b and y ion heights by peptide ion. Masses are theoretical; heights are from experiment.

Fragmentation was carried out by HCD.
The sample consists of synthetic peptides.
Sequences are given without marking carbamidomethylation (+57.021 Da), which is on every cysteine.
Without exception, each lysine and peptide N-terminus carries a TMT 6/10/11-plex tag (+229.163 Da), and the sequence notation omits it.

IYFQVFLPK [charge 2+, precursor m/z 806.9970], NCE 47
343.254  850 [b1];
376.276  320 [y1];
473.328  1000 [y2];
506.318  640 [b2];
586.413  80 [y3];
653.386  410 [b3];
733.481  30 [y4];
781.445  610 [b4];
832.549  10 [y5];
880.513  180 [b5];
1027.581  40 [b6]

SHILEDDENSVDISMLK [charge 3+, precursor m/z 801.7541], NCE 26
340.718  10 [b4^2];
376.276  340 [y1];
405.240  30 [b5^2];
454.261  40 [b2];
462.753  30 [b6^2];
489.360  380 [y2];
520.267  120 [b7^2];
567.345  100 [b3];
584.788  190 [b8^2];
620.400  260 [y3];
641.809  250 [b9^2];
680.429  90 [b4];
685.325  400 [b10^2];
707.432  730 [y4];
734.859  50 [b11^2];
792.373  1000 [b12^2];
809.472  60 [b5];
820.516  170 [y5];
848.915  120 [b13^2];
892.431  120 [b14^2];
924.499  40 [b6];
935.543  450 [y6];
957.951  20 [b15^2];
1014.493  30 [b16^2];
1034.612  80 [y7];
1039.526  60 [b7];
1121.644  50 [y8];
1168.568  70 [b8];
1235.687  20 [y9];
1282.611  40 [b9];
1369.643  30 [b10];
1468.712  10 [b11];
1583.739  20 [b12]

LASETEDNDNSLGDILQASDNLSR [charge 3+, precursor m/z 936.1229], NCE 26
175.119  163 [y1];
262.151  224 [y2];
343.254  112 [b1];
375.235  82 [y3];
414.291  112 [b2];
489.278  184 [y4];
604.305  174 [y5];
630.366  235 [b4];
691.337  643 [y6];
701.370  71 [y13^2];
731.414  214 [b5];
762.374  867 [y7];
860.456  459 [b6];
890.433  837 [y8];
975.483  235 [b7];
1003.517  1000 [y9];
1089.526  204 [b8];
1116.601  204 [y10];
1204.553  245 [b9];
1231.628  204 [y11];
1288.649  745 [y12];
1318.596  194 [b10];
1401.733  174 [y13];
1405.628  204 [b11];
1488.765  82 [y14];
1518.712  143 [b12]

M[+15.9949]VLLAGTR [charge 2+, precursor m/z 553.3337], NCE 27
175.119  1000 [y1];
333.188  100 [y3];
377.206  340 [b1];
404.225  130 [y4];
476.274  190 [b2];
517.309  90 [y5];
589.358  210 [b3];
630.393  220 [y6];
702.442  290 [b4];
729.462  390 [y7];
773.479  250 [b5];
830.501  120 [b6];
931.548  220 [b7]

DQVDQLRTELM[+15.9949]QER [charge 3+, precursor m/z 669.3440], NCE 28
175.119  600 [y1];
657.846  200 [b9^2];
660.340  600 [y10^2];
687.351  1000 [b4]

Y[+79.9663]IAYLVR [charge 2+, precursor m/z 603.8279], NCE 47
175.119  1000 [y1];
274.187  170 [y2];
387.271  150 [y3];
473.200  550 [b1];
550.335  90 [y4];
586.284  500 [b2];
621.372  90 [y5];
657.321  980 [b3];
734.456  50 [y6];
820.384  300 [b4];
933.468  30 [b5]